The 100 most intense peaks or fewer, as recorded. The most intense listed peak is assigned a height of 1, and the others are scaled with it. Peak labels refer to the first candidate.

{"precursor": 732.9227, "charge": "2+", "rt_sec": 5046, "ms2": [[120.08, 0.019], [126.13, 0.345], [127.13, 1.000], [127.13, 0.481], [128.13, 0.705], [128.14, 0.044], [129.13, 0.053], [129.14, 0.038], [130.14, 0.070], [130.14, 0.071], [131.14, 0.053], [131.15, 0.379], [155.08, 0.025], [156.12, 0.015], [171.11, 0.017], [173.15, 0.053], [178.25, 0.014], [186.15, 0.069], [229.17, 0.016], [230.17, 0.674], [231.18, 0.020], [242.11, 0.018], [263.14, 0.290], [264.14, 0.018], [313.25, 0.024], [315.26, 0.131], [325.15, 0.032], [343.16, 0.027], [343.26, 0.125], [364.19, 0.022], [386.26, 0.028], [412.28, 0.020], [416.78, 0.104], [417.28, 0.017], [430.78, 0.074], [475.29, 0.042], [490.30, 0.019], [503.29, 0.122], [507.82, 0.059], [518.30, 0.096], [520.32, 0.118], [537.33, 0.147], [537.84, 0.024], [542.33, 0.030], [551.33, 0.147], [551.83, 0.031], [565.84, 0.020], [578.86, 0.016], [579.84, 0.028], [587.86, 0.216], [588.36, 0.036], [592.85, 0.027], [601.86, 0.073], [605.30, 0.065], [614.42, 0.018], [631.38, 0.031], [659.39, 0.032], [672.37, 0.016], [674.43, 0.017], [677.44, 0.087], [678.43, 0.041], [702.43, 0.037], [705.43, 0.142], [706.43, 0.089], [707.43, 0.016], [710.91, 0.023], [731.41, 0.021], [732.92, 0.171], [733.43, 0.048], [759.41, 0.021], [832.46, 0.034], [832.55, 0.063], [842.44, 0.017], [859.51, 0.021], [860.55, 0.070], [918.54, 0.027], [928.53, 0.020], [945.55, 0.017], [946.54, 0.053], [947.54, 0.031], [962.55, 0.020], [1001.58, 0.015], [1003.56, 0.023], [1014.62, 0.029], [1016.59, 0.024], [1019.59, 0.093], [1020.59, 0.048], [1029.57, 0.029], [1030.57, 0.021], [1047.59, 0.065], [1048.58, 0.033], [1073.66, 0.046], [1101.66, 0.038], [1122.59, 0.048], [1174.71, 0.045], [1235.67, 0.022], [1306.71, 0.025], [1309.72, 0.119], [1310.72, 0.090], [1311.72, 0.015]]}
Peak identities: 120.08 -> imm F, 126.13 -> reporter ion, 127.13 -> reporter ion, 127.13 -> reporter ion, 128.13 -> reporter ion, 128.14 -> reporter ion, 129.13 -> reporter ion, 129.14 -> reporter ion, 130.14 -> reporter ion, 130.14 -> reporter ion, 131.14 -> reporter ion, 131.15 -> reporter ion, 230.17 -> cleaved tag, 231.18 -> cleaved tag isotope, 242.11 -> int(PGS), 263.14 -> y2, 264.14 -> y2 isotope, 315.26 -> a1, 343.16 -> int(PGST), 343.26 -> b1, 364.19 -> y3, 475.29 -> a2, 503.29 -> b2, 507.82 -> b5^2+, 542.33 -> b6-H2O^2+, 551.33 -> b6^2+, 551.83 -> b6^2+ isotope, 592.85 -> b7-H2O^2+, 601.86 -> b7^2+, 605.30 -> y6, 672.37 -> int(C[Carbamidomethyl]K[TMT6plex]PG), 732.92 -> p^2+, 733.43 -> p^2+ isotope, 832.55 -> a3, 860.55 -> b3, 962.55 -> y7, 1014.62 -> b5, 1073.66 -> a6, 1101.66 -> b6, 1122.59 -> y8
Peptide candidates:
#1 [TMT6plex]-IC[Carbamidomethyl]K[TMT6plex]PGSTPF 98%
Precursor mass error: +6.6 ppm
Intensity explained: 68%
Protein: Nitrate reductase (napA, B8G227)
Protein positions: 374-382
Residues whose order the peaks leave open: P4-G5, P8-F9

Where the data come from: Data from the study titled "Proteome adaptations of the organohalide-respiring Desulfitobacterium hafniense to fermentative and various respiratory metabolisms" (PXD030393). The sample analysed here came from Desulfitobacterium hafniense DCB-2. Experimental condition: strain: DCB-2; material: cells; extract: OFF-Gel peptide fraction; fraction: 12. Proteins were cut into peptides with trypsin. Acquisition details: instrument Orbitrap Fusion Lumos, fragmentation HCD.